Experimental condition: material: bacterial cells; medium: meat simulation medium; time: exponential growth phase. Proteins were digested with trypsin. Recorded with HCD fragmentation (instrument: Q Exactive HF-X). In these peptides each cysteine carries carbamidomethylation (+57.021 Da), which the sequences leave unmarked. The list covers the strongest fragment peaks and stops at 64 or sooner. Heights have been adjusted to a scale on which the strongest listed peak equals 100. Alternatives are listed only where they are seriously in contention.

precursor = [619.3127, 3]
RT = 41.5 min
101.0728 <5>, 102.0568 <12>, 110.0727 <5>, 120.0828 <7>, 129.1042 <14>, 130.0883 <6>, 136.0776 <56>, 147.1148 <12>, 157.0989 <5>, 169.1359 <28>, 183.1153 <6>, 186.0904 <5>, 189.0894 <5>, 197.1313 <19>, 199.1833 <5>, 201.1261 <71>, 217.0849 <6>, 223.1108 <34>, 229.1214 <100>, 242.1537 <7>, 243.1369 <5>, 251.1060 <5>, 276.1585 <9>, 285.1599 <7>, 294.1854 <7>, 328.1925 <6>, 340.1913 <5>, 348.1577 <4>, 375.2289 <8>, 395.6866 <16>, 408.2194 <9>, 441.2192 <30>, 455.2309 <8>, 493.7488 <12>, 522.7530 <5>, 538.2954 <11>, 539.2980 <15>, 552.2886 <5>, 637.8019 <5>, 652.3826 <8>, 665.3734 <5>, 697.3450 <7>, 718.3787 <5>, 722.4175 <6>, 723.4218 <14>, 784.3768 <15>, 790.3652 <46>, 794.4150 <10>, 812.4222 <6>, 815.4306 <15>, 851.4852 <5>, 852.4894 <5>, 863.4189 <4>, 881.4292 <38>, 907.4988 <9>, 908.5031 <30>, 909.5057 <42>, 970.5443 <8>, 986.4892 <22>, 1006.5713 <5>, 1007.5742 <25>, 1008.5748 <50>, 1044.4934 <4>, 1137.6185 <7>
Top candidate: ESKQPLEYPSCGSVFK (firm, 99%)
PTMs: only the fixed ones | Molecular formula: C82H126N20O27S | Calculated monoisotopic mass: 1854.8822 Da | Mass error: +18.3 ppm | Matched intensity: 30% | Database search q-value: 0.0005 | Precursor neutral mass: 1854.916 Da | Order taken from the database: E1-S2, K3-E7, C11-S13
Assignments:
- 101.0728: imm(Q)
- 102.0568: a1
- 120.0828: imm(F)
- 129.1042: y1-H2O
- 130.0883: y1-NH3
- 136.0776: imm(Y)
- 147.1148: y1
- 189.0894: a2
- 197.1313: y3²⁺
- 217.0849: b2
- 294.1854: y2
- 340.1913: int. PLE
- 348.1577: int. YPS
- 441.2192: y8²⁺
- 455.2309: b4-H2O
- 522.7530: y9²⁺
- 552.2886: b5-H2O
- 665.3734: b6-H2O
- 697.3450: y6
- 784.3768: y7
- 794.4150: b7-H2O
- 812.4222: b7
- 863.4189: y8-H2O
- 881.4292: y8
- 1044.4934: y9
Likely interfering peptide: VEVGQAIYVEK/2 at m/z 617.85, with b2 229.1214, y2 276.1585, b3 328.1925, y3 375.2289, y4 538.2954, y6 722.4175, y8 907.4988, y9 1006.5713